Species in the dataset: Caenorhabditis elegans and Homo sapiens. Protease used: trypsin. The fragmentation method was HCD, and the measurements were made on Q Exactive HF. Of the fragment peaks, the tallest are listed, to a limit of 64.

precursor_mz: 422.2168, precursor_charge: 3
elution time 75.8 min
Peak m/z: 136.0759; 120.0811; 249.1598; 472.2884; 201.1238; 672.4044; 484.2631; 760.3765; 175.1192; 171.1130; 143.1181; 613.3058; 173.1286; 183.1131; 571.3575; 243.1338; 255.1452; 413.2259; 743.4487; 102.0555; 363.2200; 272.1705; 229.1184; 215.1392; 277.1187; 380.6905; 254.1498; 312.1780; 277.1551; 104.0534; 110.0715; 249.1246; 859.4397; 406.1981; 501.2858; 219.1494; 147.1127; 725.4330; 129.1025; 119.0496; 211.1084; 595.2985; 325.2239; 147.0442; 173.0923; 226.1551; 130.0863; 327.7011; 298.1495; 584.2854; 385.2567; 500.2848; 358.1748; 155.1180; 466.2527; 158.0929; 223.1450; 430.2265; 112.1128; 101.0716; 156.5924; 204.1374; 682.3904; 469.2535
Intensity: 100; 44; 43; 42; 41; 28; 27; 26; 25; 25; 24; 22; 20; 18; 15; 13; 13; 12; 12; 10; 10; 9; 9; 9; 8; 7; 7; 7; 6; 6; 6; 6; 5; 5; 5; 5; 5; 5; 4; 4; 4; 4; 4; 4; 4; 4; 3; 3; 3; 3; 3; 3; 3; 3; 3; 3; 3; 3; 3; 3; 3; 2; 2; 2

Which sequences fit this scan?
YIEVFEATHR
Confidence: 0.99

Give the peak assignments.
Imm-E (102.0555); Imm-H (110.0715); Imm-F (120.0811); Imm-Y (136.0759); y2²⁺ (156.5924); y1-NH3 (158.0929); internal AT (173.0923); y1 (175.1192); internal EV-CO (201.1238); internal EV-H2O (211.1084); internal IE-CO (215.1392); internal EV (229.1184); internal IE (243.1338); internal FE-CO (249.1246); a2 (249.1598); internal FE (277.1187); b2 (277.1551); y5-H2O²⁺ (298.1495); y2 (312.1780); y6²⁺ (380.6905); b3 (406.1981); y3 (413.2259); y7²⁺ (430.2265); y4-H2O (466.2527); y4 (484.2631); y5-H2O (595.2985); y5 (613.3058); y6 (760.3765); y7 (859.4397)
Apparently also in the isolation window: VATVSLPR (2+, m/z 421.76): b2 (171.1130); y2 (272.1705); y3 (385.2567); y4 (472.2884); y5 (571.3575); y6 (672.4044)